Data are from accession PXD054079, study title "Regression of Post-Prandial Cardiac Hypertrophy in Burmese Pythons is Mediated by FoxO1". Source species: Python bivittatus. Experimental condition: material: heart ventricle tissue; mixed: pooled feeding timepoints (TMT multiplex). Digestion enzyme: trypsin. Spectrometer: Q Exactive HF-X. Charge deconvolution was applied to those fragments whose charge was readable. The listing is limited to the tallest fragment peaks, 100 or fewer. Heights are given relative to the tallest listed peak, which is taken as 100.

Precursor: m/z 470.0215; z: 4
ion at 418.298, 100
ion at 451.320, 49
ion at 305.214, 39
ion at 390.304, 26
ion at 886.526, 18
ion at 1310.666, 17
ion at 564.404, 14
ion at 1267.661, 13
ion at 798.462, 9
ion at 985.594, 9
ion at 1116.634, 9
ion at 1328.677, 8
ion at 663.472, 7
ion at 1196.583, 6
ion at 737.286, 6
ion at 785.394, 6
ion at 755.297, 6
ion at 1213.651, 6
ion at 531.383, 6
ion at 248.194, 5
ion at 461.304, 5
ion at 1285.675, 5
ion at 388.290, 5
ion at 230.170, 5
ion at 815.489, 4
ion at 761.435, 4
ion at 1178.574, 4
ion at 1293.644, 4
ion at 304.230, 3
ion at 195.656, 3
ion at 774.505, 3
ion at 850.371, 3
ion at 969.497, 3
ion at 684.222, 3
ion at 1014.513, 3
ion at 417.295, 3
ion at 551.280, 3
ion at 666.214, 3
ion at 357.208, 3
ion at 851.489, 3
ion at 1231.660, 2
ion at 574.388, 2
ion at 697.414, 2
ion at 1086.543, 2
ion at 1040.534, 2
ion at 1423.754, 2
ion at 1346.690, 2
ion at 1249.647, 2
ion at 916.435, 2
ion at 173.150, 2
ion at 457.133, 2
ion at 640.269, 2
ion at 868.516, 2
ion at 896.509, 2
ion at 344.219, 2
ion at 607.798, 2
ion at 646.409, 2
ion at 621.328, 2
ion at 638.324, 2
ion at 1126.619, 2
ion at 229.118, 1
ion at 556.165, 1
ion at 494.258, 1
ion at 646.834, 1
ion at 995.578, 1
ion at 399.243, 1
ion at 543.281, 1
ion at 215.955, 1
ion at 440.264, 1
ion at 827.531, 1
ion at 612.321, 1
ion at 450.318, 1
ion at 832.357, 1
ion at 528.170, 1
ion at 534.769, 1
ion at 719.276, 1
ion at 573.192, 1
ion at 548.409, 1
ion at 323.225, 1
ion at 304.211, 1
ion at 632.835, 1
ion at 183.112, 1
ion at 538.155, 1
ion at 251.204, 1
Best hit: no confident match
Precursor neutral mass: 1876.057 Da